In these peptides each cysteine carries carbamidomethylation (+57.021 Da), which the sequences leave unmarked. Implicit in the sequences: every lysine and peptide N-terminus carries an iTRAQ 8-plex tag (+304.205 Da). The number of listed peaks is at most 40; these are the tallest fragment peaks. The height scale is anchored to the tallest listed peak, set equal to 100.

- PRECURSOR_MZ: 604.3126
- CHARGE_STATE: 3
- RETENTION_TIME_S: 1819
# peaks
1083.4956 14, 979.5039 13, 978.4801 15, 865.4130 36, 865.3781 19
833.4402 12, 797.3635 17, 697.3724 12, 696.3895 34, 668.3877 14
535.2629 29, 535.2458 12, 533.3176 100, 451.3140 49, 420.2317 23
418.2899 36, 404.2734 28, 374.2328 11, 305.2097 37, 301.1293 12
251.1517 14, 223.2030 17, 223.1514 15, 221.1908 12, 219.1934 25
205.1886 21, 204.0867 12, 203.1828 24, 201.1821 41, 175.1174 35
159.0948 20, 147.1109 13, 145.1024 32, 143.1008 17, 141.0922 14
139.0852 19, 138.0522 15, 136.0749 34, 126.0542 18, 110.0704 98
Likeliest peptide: LDYHISVQNMMR (confidence 0.99)
Molecular formula: C71[13C]7H127N22[15N]O22S2
Precursor mass error: -0.7 ppm
Bonds covered: 6 of 11
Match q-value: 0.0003
Protein: ATP synthase subunit b (ATP5PB, A0ABI7Z181)
Residues whose order the peaks leave open: S6-M11
Fragment matches: b2 533.3176; H immonium 110.0704; intact tag 305.2097; y7 865.4130; b1 418.2899; y1 175.1174; b3 696.3895; Y immonium 136.0749; y8 978.4801; a3 668.3877; int YH 301.1293; b4 833.4402

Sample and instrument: Material from Felis catus was analysed. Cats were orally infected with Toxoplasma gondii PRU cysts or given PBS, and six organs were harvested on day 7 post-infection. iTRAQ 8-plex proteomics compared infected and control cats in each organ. The sample: time: 7 days post-infection. The enzyme used for digestion was trypsin. What were the spectra measured on? TripleTOF 5600.